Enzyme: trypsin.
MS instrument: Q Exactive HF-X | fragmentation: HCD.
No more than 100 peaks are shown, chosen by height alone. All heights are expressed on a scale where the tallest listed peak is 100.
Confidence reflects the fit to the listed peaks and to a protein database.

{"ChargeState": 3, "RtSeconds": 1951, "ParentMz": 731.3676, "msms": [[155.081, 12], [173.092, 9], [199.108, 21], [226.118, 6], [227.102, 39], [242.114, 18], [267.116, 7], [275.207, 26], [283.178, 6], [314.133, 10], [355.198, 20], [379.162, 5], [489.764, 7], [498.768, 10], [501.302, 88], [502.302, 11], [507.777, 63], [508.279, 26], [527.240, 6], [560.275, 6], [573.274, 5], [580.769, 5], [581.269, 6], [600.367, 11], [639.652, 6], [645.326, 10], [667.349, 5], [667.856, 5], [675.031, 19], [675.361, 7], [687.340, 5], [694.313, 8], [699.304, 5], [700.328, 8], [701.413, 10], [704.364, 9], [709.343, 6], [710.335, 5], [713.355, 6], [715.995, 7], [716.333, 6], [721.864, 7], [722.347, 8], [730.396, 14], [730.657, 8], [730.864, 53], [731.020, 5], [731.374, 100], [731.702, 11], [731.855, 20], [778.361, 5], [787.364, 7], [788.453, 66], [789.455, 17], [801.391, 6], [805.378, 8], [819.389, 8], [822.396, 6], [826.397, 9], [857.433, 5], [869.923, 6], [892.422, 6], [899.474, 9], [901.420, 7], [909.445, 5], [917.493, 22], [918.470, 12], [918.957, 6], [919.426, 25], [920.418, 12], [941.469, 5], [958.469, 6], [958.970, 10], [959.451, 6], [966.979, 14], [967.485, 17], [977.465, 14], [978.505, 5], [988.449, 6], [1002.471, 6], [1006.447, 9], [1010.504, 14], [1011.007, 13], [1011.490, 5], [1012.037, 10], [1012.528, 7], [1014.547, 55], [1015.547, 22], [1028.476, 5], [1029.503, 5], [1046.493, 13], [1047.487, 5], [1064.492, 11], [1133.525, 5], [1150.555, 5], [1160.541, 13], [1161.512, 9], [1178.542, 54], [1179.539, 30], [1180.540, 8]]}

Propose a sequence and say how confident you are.
ATSPPHLDGTSNPESTVPEKK
Estimated confidence: confident
Other candidates: none in contention

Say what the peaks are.
155.08 [b2-H2O] | 173.09 [b2] | 199.11 [int(PE-CO)] | 227.10 [int(PE)] | 242.11 [b3-H2O] | 275.21 [y2] | 314.13 [int(PES)] | 355.20 [int(PEK)] | 498.77 [y9-H2O²⁺] | 501.30 [y4] | 502.30 [y4 M+1] | 507.78 [y9²⁺] | 508.28 [y9²⁺ M+1] | 573.27 [b6-H2O] | 580.77 [b12-H2O²⁺] | 581.27 [b12-NH3²⁺] | 600.37 [y5] | 687.34 [y13²⁺] | 694.31 [b14-NH3²⁺] | 701.41 [y6] | 704.36 [b7] | 788.45 [y7] | 789.46 [y7 M+1] | 801.39 [y15²⁺] | 819.39 [b8] | 869.92 [y16²⁺] | 899.47 [y8-H2O] | 909.45 [y17-H2O²⁺] | 917.49 [y8] | 918.47 [y17²⁺] | 958.47 [y18-NH3²⁺] | 958.97 [y18-NH3²⁺ M+1] | 959.45 [b19²⁺] | 966.98 [y18²⁺] | 967.49 [y18²⁺ M+1] | 977.47 [b10] | 1010.50 [y19²⁺] | 1011.01 [y19²⁺ M+1] | 1014.55 [y9] | 1015.55 [y9 M+1] | 1046.49 [b11-H2O] | 1047.49 [b11-H2O M+1] | 1064.49 [b11] | 1150.56 [a12] | 1160.54 [b12-H2O] | 1161.51 [b12-NH3] | 1178.54 [b12] | 1179.54 [b12 M+1] | 1180.54 [b12 M+2]

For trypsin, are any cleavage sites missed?
The peptide has 1, after K20.

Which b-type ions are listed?
b2, b7, b8, b10, b11, b12 and b19.

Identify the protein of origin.
Protein PML (Pml, Q60953), residues 526 to 546.

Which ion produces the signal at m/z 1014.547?
m/z 1014.547 corresponds to y9, i.e. the last 9 residues (PESTVPEKK), charge 1+.